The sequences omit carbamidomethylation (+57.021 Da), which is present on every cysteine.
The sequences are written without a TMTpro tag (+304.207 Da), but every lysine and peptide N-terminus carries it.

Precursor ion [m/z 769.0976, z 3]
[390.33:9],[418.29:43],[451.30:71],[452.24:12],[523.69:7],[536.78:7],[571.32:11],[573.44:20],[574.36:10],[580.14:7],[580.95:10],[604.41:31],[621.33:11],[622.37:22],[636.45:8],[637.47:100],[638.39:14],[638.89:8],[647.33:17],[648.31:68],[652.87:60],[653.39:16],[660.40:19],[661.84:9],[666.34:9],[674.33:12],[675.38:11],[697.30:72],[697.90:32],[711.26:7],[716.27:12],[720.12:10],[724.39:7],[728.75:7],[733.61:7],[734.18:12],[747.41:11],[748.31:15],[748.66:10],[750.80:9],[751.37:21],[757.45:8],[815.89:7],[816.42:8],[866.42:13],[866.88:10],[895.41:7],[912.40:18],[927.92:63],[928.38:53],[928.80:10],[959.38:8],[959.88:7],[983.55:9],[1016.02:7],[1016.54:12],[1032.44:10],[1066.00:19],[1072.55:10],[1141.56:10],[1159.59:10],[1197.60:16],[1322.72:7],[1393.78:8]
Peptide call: IELPSDLSYAFQWK (secure)
Mods: only the fixed ones
Molecular formula: C97[13C]14H167N19[15N]4O29
Precursor error: +2.5 ppm
Matched intensity: 51%
Bonds covered: 10 of 13
Source protein: Lipoprotein (KY5_5555c, A0A291QGJ4)
Location: 61-74
Observed mass: 2304.271 Da
Stretches of unproven order: E2-L3, S5-D6, F11-Q12
Assignments: 451.30: y1 | 637.47: y2 | 912.40: y4 | 983.55: y5 | 674.33: y8(2+) | 418.29: b1 | 660.40: b3 | 757.45: b4 | 959.38: b6 | 1072.55: b7 | 536.78: b7(2+) | 1159.59: b8 | 1322.72: b9 | 661.84: b9(2+) | 1393.78: b10 | 697.30: b10(2+) | 927.92: b13(2+) | 747.41: y3-H2O | 895.41: y4-NH3 | 571.32: b8-H2O(2+) | 652.87: b9-H2O(2+) | 390.33: a1 | 452.24: y1 13C | 638.39: y2 13C

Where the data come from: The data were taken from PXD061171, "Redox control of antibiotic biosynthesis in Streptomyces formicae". Sample organism: Streptomyces formicae. Sample conditions: material: whole-cell biomass; medium: SFM agar; time: 5 days growth. Cleavage enzyme: trypsin. Spectra were recorded on Orbitrap Eclipse using CID fragmentation. The fragment scans are low resolution (about ±0.5 m/z).